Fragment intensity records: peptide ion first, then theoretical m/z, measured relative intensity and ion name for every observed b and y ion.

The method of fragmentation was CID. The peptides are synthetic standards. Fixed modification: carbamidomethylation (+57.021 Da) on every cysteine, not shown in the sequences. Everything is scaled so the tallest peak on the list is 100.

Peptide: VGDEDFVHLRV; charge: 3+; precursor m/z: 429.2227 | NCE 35
m/z=157.097, intensity=3, label=b2;
m/z=262.669, intensity=2, label=y4++;
m/z=385.737, intensity=7, label=y6++;
m/z=387.271, intensity=3, label=y3;
m/z=401.167, intensity=3, label=b4;
m/z=443.251, intensity=3, label=y7++;
m/z=506.740, intensity=1, label=b9++;
m/z=507.772, intensity=7, label=y8++;
m/z=516.194, intensity=2, label=b5;
m/z=524.330, intensity=3, label=y4;
m/z=565.285, intensity=44, label=y9++;
m/z=584.791, intensity=2, label=b10++;
m/z=593.796, intensity=100, label=y10++;
m/z=663.262, intensity=1, label=b6

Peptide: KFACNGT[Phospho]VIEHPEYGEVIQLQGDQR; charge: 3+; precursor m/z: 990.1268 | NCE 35
m/z=303.178, intensity=3, label=y2;
m/z=475.226, intensity=2, label=y4;
m/z=603.284, intensity=2, label=y5;
m/z=669.289, intensity=1, label=b11++;
m/z=678.303, intensity=1, label=b6;
m/z=716.369, intensity=3, label=y6;
m/z=717.815, intensity=2, label=b12++;
m/z=782.337, intensity=2, label=b13++;
m/z=816.405, intensity=9, label=y14++;
m/z=844.427, intensity=6, label=y7;
m/z=859.317, intensity=2, label=b7;
m/z=863.868, intensity=3, label=b14++;
m/z=884.934, intensity=2, label=y15++;
m/z=892.379, intensity=3, label=b15++;
m/z=949.456, intensity=3, label=y16++;
m/z=957.511, intensity=100, label=y8;
m/z=1005.998, intensity=2, label=y17++;
m/z=1055.532, intensity=5, label=y18++;
m/z=1056.580, intensity=2, label=y9;
m/z=1062.977, intensity=2, label=b18++;
m/z=1071.469, intensity=1, label=b9;
m/z=1127.006, intensity=2, label=b19++;
m/z=1174.550, intensity=1, label=y20++;
m/z=1183.548, intensity=2, label=b20++;
m/z=1200.512, intensity=2, label=b10;
m/z=1242.644, intensity=4, label=y11;
m/z=1247.577, intensity=3, label=b21++;
m/z=1276.088, intensity=1, label=b22++;
m/z=1333.601, intensity=6, label=b23++;
m/z=1337.571, intensity=3, label=b11;
m/z=1347.105, intensity=2, label=y23++;
m/z=1405.707, intensity=2, label=y12;
m/z=1420.639, intensity=2, label=y24++;
m/z=1631.802, intensity=3, label=y14

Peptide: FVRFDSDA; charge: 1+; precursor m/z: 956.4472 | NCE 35
m/z=403.245, intensity=5, label=b3;
m/z=550.314, intensity=2, label=b4;
m/z=665.341, intensity=47, label=b5;
m/z=710.310, intensity=2, label=y6;
m/z=752.373, intensity=3, label=b6;
m/z=867.400, intensity=100, label=b7

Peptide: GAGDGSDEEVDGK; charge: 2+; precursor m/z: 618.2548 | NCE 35
m/z=186.087, intensity=4, label=b3;
m/z=204.134, intensity=15, label=y2;
m/z=301.114, intensity=15, label=b4;
m/z=319.161, intensity=44, label=y3;
m/z=358.136, intensity=4, label=b5;
m/z=418.230, intensity=19, label=y4;
m/z=445.168, intensity=11, label=b6;
m/z=468.201, intensity=11, label=y9++;
m/z=525.715, intensity=15, label=y10++;
m/z=547.272, intensity=22, label=y5;
m/z=554.225, intensity=100, label=y11++;
m/z=560.195, intensity=15, label=b7;
m/z=589.744, intensity=26, label=y12++;
m/z=676.315, intensity=22, label=y6;
m/z=689.237, intensity=7, label=b8;
m/z=791.342, intensity=37, label=y7;
m/z=818.280, intensity=19, label=b9;
m/z=878.374, intensity=22, label=y8;
m/z=917.348, intensity=41, label=b10;
m/z=935.395, intensity=56, label=y9;
m/z=1032.375, intensity=26, label=b11;
m/z=1050.422, intensity=7, label=y10;
m/z=1089.397, intensity=4, label=b12;
m/z=1107.444, intensity=15, label=y11

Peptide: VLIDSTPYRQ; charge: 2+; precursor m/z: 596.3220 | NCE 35
m/z=213.160, intensity=20, label=b2;
m/z=303.178, intensity=6, label=y2;
m/z=326.244, intensity=8, label=b3;
m/z=441.271, intensity=16, label=b4;
m/z=466.241, intensity=4, label=y3;
m/z=490.246, intensity=28, label=y8++;
m/z=523.287, intensity=15, label=b9++;
m/z=528.303, intensity=8, label=b5;
m/z=546.788, intensity=7, label=y9++;
m/z=563.294, intensity=100, label=y4;
m/z=629.350, intensity=19, label=b6;
m/z=664.341, intensity=21, label=y5;
m/z=751.373, intensity=20, label=y6;
m/z=866.400, intensity=42, label=y7;
m/z=889.467, intensity=2, label=b8;
m/z=979.484, intensity=36, label=y8;
m/z=1045.568, intensity=22, label=b9

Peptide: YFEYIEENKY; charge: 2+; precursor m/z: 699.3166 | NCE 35
m/z=310.176, intensity=10, label=y2;
m/z=311.139, intensity=55, label=b2;
m/z=424.219, intensity=20, label=y3;
m/z=440.182, intensity=45, label=b3;
m/z=553.262, intensity=42, label=y4;
m/z=603.245, intensity=50, label=b4;
m/z=608.780, intensity=22, label=b9++;
m/z=617.785, intensity=5, label=y9++;
m/z=682.304, intensity=100, label=y5;
m/z=716.329, intensity=66, label=b5;
m/z=795.388, intensity=50, label=y6;
m/z=845.372, intensity=45, label=b6;
m/z=958.452, intensity=81, label=y7;
m/z=974.414, intensity=21, label=b7;
m/z=1087.494, intensity=95, label=y8;
m/z=1088.457, intensity=66, label=b8;
m/z=1216.552, intensity=71, label=b9;
m/z=1234.563, intensity=7, label=y9

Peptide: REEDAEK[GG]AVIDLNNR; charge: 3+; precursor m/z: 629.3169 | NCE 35
m/z=258.648, intensity=1, label=y4++;
m/z=286.151, intensity=3, label=b2;
m/z=289.162, intensity=3, label=y2;
m/z=372.704, intensity=1, label=y6++;
m/z=403.205, intensity=16, label=y3;
m/z=415.194, intensity=6, label=b3;
m/z=422.238, intensity=3, label=y7++;
m/z=457.756, intensity=4, label=y8++;
m/z=486.723, intensity=19, label=b7++;
m/z=516.289, intensity=49, label=y4;
m/z=522.241, intensity=29, label=b8++;
m/z=530.221, intensity=19, label=b4;
m/z=571.775, intensity=100, label=b9++;
m/z=578.825, intensity=19, label=y9++;
m/z=601.258, intensity=26, label=b5;
m/z=678.865, intensity=8, label=y11++;
m/z=685.831, intensity=23, label=b11++;
m/z=730.300, intensity=71, label=b6;
m/z=742.373, intensity=14, label=b12++;
m/z=744.400, intensity=100, label=y6;
m/z=799.394, intensity=3, label=b13++;
m/z=800.900, intensity=1, label=y13++;
m/z=843.468, intensity=41, label=y7;
m/z=856.416, intensity=4, label=b14++;
m/z=914.505, intensity=19, label=y8;
m/z=972.438, intensity=8, label=b7;
m/z=1043.475, intensity=5, label=b8;
m/z=1142.544, intensity=1, label=b9

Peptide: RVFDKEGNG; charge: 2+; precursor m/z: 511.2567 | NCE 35
m/z=190.082, intensity=3, label=y2;
m/z=247.104, intensity=3, label=y3;
m/z=256.177, intensity=11, label=b2;
m/z=323.687, intensity=2, label=b5++;
m/z=376.146, intensity=5, label=y4;
m/z=383.672, intensity=5, label=y7++;
m/z=388.208, intensity=17, label=b6++;
m/z=403.245, intensity=35, label=b3;
m/z=416.719, intensity=71, label=b7++;
m/z=433.206, intensity=8, label=y8++;
m/z=473.741, intensity=36, label=b8++;
m/z=504.241, intensity=52, label=y5;
m/z=518.272, intensity=100, label=b4;
m/z=619.268, intensity=10, label=y6;
m/z=646.367, intensity=41, label=b5;
m/z=766.337, intensity=8, label=y7;
m/z=775.410, intensity=33, label=b6;
m/z=832.431, intensity=22, label=b7;
m/z=865.405, intensity=10, label=y8

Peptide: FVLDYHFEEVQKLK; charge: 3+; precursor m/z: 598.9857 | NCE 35
m/z=247.144, intensity=5, label=b2;
m/z=660.851, intensity=4, label=y10++;
m/z=718.364, intensity=9, label=y11++;
m/z=775.377, intensity=100, label=b6;
m/z=824.922, intensity=5, label=b13++

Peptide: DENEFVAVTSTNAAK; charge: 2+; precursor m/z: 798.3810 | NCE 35
m/z=289.187, intensity=1, label=y3;
m/z=359.120, intensity=2, label=b3;
m/z=403.230, intensity=6, label=y4;
m/z=488.162, intensity=8, label=b4;
m/z=504.278, intensity=13, label=y5;
m/z=591.310, intensity=42, label=y6;
m/z=619.325, intensity=2, label=y12++;
m/z=635.231, intensity=15, label=b5;
m/z=676.346, intensity=3, label=y13++;
m/z=692.357, intensity=89, label=y7;
m/z=734.299, intensity=34, label=b6;
m/z=740.868, intensity=2, label=y14++;
m/z=791.426, intensity=9, label=y8;
m/z=805.336, intensity=6, label=b7;
m/z=862.463, intensity=100, label=y9;
m/z=904.405, intensity=38, label=b8;
m/z=961.531, intensity=40, label=y10;
m/z=1005.452, intensity=23, label=b9;
m/z=1092.484, intensity=4, label=b10;
m/z=1108.600, intensity=22, label=y11;
m/z=1193.532, intensity=2, label=b11;
m/z=1237.642, intensity=3, label=y12;
m/z=1378.612, intensity=6, label=b13;
m/z=1449.649, intensity=5, label=b14

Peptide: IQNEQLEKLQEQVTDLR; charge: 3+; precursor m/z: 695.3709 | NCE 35
m/z=202.119, intensity=1, label=y3++;
m/z=242.150, intensity=22, label=b2;
m/z=252.642, intensity=2, label=y4++;
m/z=288.203, intensity=45, label=y2;
m/z=302.177, intensity=2, label=y5++;
m/z=356.193, intensity=8, label=b3;
m/z=366.206, intensity=4, label=y6++;
m/z=403.230, intensity=12, label=y3;
m/z=430.727, intensity=3, label=y7++;
m/z=485.235, intensity=18, label=b4;
m/z=492.261, intensity=4, label=b8++;
m/z=494.757, intensity=9, label=y8++;
m/z=504.278, intensity=39, label=y4;
m/z=548.803, intensity=11, label=b9++;
m/z=551.299, intensity=17, label=y9++;
m/z=603.346, intensity=42, label=y5;
m/z=612.833, intensity=30, label=b10++;
m/z=613.294, intensity=29, label=b5;
m/z=615.346, intensity=5, label=y10++;
m/z=677.354, intensity=94, label=b11++;
m/z=679.867, intensity=23, label=y11++;
m/z=726.378, intensity=10, label=b6;
m/z=731.405, intensity=39, label=y6;
m/z=736.409, intensity=28, label=y12++;
m/z=741.383, intensity=42, label=b12++;
m/z=790.918, intensity=25, label=b13++;
m/z=800.439, intensity=12, label=y13++;
m/z=841.441, intensity=16, label=b14++;
m/z=855.421, intensity=17, label=b7;
m/z=860.447, intensity=49, label=y7;
m/z=864.960, intensity=9, label=y14++;
m/z=898.955, intensity=39, label=b15++;
m/z=921.981, intensity=100, label=y15++;
m/z=955.497, intensity=8, label=b16++;
m/z=983.516, intensity=17, label=b8;
m/z=986.011, intensity=11, label=y16++;
m/z=988.506, intensity=12, label=y8;
m/z=1096.600, intensity=12, label=b9;
m/z=1101.590, intensity=2, label=y9;
m/z=1224.658, intensity=5, label=b10;
m/z=1353.701, intensity=2, label=b11

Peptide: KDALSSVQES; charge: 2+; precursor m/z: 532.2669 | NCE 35
m/z=235.092, intensity=10, label=y2;
m/z=244.129, intensity=4, label=b2;
m/z=258.145, intensity=5, label=b5++;
m/z=315.166, intensity=7, label=b3;
m/z=351.195, intensity=2, label=b7++;
m/z=363.151, intensity=20, label=y3;
m/z=415.224, intensity=8, label=b8++;
m/z=428.250, intensity=37, label=b4;
m/z=462.219, intensity=16, label=y4;
m/z=479.746, intensity=100, label=b9++;
m/z=515.282, intensity=38, label=b5;
m/z=549.251, intensity=14, label=y5;
m/z=602.314, intensity=7, label=b6;
m/z=636.284, intensity=25, label=y6;
m/z=701.383, intensity=47, label=b7;
m/z=749.368, intensity=5, label=y7;
m/z=820.405, intensity=2, label=y8;
m/z=829.441, intensity=67, label=b8;
m/z=958.484, intensity=11, label=b9

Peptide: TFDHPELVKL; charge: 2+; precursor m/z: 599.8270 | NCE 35
m/z=249.123, intensity=1, label=b2;
m/z=260.197, intensity=12, label=y2;
m/z=359.265, intensity=3, label=y3;
m/z=364.150, intensity=3, label=b3;
m/z=418.255, intensity=4, label=y7++;
m/z=470.232, intensity=2, label=b8++;
m/z=472.349, intensity=3, label=y4;
m/z=475.769, intensity=10, label=y8++;
m/z=501.209, intensity=15, label=b4;
m/z=534.280, intensity=100, label=b9++;
m/z=549.303, intensity=3, label=y9++;
m/z=698.445, intensity=15, label=y6;
m/z=727.305, intensity=3, label=b6;
m/z=835.504, intensity=5, label=y7;
m/z=840.389, intensity=9, label=b7;
m/z=939.457, intensity=41, label=b8;
m/z=950.531, intensity=6, label=y8;
m/z=1067.552, intensity=2, label=b9

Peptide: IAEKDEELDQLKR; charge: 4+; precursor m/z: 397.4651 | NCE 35
m/z=185.128, intensity=4, label=b2;
m/z=272.682, intensity=1, label=y4++;
m/z=386.737, intensity=4, label=y6++;
m/z=425.230, intensity=4, label=y10+++;
m/z=451.259, intensity=2, label=y7++;
m/z=468.244, intensity=42, label=y11+++;
m/z=491.923, intensity=100, label=y12+++;
m/z=573.293, intensity=4, label=y9++;
m/z=637.341, intensity=2, label=y10++